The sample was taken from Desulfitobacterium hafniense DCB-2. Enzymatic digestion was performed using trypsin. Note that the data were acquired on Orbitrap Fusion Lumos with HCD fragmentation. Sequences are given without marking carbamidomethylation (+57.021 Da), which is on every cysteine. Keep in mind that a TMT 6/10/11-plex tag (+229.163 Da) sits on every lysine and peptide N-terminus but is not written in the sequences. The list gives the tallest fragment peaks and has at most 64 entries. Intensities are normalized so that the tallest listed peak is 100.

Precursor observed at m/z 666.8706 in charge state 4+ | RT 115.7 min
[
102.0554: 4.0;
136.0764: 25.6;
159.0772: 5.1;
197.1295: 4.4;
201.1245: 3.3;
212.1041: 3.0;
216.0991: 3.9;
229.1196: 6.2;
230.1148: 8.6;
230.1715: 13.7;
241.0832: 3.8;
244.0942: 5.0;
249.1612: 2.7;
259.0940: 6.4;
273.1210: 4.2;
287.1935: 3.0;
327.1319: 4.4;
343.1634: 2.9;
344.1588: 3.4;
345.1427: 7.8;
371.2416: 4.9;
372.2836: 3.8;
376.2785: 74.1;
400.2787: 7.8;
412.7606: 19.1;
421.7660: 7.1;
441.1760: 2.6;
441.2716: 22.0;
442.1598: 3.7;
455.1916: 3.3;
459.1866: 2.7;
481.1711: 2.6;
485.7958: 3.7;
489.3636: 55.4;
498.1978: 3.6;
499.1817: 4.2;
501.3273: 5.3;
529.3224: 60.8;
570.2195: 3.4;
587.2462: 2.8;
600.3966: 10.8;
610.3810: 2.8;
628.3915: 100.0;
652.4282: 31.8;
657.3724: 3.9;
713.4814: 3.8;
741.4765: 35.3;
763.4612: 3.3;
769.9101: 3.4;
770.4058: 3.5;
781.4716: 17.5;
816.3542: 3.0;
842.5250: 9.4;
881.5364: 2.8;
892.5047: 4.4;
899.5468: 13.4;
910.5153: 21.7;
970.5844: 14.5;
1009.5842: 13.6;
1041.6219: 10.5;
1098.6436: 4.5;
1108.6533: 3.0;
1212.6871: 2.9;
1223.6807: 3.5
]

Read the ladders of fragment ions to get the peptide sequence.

Precursor at m/z 666.8706 and 4+, hence neutral mass 2663.453 Da.

Stepping through the y ions from the C-terminus, beginning from water plus a proton (19.018):
y1 376.2785: +357.2607 = K(+229.16)
y2 489.3636: +113.0851 = L/I
y3 652.4282: +163.0646 = Y
y4 781.4716: +129.0434 = E
y5 910.5153: +129.0437 = E
y6 1009.5842: +99.0689 = V
y7 1108.6533: +99.0691 = V
y8 1223.6807: +115.0274 = D
Step from the final y ion to the whole peptide (MH+): 1440.78 = a gap of unknown composition

Take a proton (1.007) as the start and read the b series from the N-terminus:
b1 287.1935: +286.1862 = G with the terminal +229.16
b2 400.2787: +113.0852 = L/I
b3 529.3224: +129.0437 = E
b4 628.3915: +99.0691 = V
b5 741.4765: +113.0850 = L/I
b6 842.5250: +101.0485 = T
b7 899.5468: +57.0218 = G
b8 970.5844: +71.0376 = A
b9 1041.6219: +71.0375 = A
b10 1098.6436: +57.0217 = G
b11 1212.6871: +114.0435 = N

Across the two ladders, b 1212.6871 to the complement of y 1223.6807: 229.10 = maybe Q + T; order not shown

The steps fix GLEVLTGAAGN<229.10>DVVEEYLK, where a mass stands for residues that they leave open. I and L are not distinguished.

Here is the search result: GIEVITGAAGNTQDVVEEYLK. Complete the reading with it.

TQ accounts for the 229.10 gap (calc. 229.106).
Its calculated mass is 2663.442 Da, and the precursor gives 2663.453.

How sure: high
Matched peaks: 628.39 -> b4; 376.28 -> y1; 529.32 -> b3; 489.36 -> y2; 741.48 -> b5; 652.43 -> y3; 136.08 -> Imm-Y; 910.52 -> y5; 781.47 -> y4; 970.58 -> b8; 230.17 -> whole tag; 1009.58 -> y6; 899.55 -> b7; 600.40 -> a4; 1041.62 -> b9; 842.53 -> b6; 230.11 -> TQ internal; 345.14 -> TQD internal; 400.28 -> b2; 259.09 -> EE internal; 229.12 -> EV internal; 501.33 -> a3; 159.08 -> TG internal; 244.09 -> QD internal; 1098.64 -> b10; 892.50 -> y5-H2O; 327.13 -> TQD-H2O internal; 273.12 -> GNT internal; 102.06 -> Imm-E; 216.10 -> NT internal; 713.48 -> a5; 241.08 -> EE-H2O internal; 372.28 -> a2; 1223.68 -> y8; 344.16 -> NTQ internal; 763.46 -> y4-H2O; 201.12 -> EV-CO internal; 212.10 -> TQ-H2O internal; 1108.65 -> y7; 287.19 -> b1; 1212.69 -> b11; 343.16 -> QDV internal; 610.38 -> b4-H2O; 881.54 -> b7-H2O; 459.19 -> NTQD internal